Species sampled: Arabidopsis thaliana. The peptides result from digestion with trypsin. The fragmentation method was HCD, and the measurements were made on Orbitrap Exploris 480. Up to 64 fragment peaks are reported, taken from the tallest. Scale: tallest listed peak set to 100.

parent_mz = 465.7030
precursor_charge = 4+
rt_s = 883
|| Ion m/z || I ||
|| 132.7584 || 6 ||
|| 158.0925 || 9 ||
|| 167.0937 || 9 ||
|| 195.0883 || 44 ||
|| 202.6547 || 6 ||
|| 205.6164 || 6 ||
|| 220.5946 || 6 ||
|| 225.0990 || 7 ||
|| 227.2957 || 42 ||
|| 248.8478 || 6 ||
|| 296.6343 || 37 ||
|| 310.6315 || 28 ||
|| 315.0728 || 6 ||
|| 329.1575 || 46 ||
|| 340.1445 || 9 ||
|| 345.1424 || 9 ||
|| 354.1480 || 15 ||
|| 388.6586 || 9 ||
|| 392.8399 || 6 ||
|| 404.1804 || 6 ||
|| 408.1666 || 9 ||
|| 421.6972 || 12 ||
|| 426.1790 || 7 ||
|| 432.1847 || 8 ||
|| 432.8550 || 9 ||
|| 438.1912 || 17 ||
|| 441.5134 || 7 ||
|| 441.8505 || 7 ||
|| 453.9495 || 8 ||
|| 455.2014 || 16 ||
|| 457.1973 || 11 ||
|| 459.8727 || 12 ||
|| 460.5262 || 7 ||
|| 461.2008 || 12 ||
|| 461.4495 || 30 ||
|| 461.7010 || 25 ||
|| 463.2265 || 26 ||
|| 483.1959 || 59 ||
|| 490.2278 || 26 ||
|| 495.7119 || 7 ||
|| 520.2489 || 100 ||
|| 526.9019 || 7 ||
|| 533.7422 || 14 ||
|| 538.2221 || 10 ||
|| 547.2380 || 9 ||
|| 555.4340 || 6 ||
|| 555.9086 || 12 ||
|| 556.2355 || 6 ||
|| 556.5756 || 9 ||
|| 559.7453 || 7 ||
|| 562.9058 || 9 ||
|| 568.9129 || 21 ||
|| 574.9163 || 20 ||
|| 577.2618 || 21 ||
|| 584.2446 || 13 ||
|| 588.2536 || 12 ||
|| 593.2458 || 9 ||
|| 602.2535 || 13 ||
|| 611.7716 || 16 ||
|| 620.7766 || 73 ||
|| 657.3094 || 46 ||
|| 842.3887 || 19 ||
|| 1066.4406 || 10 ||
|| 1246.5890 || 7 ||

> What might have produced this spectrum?
HGSGSGHSSSHGQHGSGSGR
Reliability: 0.99

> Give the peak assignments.
ion	m/z
y1-NH3	158.0925
a2	167.0937
b2	195.0883
int. HS	225.0990
b7^2	310.6315
y7^2	329.1575
b11^3	340.1445
b8-H2O^2	345.1424
b8^2	354.1480
b9-H2O^2	388.6586
b5-H2O	408.1666
y9^2	421.6972
b5	426.1790
a6	455.2014
y14^3	459.8727
parent-H2O^4	461.2008
parent-NH3^4	461.4495
parent-NH3^4+i	461.7010
y5	463.2265
b6	483.1959
y10^2	490.2278
y6	520.2489
y17^3	526.9019
y11^2	533.7422
b12^2	538.2221
y18^3	555.9086
y19^3	574.9163
y12^2	577.2618
b13-H2O^2	593.2458
b13^2	602.2535
y13-H2O^2	611.7716
y13^2	620.7766
y7	657.3094
y9	842.3887

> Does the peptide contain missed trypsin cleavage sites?
No missed sites.

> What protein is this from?
Hornerin (HRNR, Q86YZ3, Homo sapiens), residues 2188 to 2207.